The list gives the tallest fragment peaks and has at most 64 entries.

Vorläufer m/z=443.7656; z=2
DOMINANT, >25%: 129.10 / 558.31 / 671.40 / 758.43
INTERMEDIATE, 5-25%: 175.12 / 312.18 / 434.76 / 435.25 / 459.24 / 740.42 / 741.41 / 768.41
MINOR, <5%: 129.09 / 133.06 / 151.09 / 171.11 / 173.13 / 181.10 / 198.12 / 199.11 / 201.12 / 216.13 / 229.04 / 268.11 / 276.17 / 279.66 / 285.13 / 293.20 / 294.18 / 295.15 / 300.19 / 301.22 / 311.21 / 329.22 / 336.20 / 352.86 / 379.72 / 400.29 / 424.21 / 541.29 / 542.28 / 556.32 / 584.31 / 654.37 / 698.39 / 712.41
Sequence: KSIVFHR
Match confidence: 99%
Modified residues: none
Chemical formula: C41H67N13O9
Mass error: -2.1 ppm
Backbone bonds with an ion: 6 of 6
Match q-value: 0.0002
Protein's organism: Homo sapiens
Precursor neutral mass: 885.517 Da
Residues the ladder does not order: none
Peak identities: 173.13 [int SI-CO]; 175.12 [y1]; 198.12 [b2-H2O]; 199.11 [b2-NH3]; 201.12 [int SI]; 216.13 [b2]; 279.66 [y4++]; 285.13 [int FH]; 295.15 [y2-NH3]; 300.19 [int SIV]; 301.22 [a3]; 311.21 [b3-H2O]; 312.18 [y2]; 329.22 [b3]; 336.20 [y5++]; 379.72 [y6++]; 434.76 [prec-H2O++]; 435.25 [prec-NH3++]; 459.24 [y3]; 541.29 [y4-NH3]; 558.31 [y4]; 654.37 [y5-NH3]; 671.40 [y5]; 712.41 [b6]; 740.42 [y6-H2O]; 758.43 [y6]

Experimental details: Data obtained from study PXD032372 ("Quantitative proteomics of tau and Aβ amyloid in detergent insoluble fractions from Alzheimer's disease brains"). Material from Homo sapiens was analysed. Enzyme used for proteolysis: Lys-N. MS2 spectra: HCD, acquired on Orbitrap Eclipse.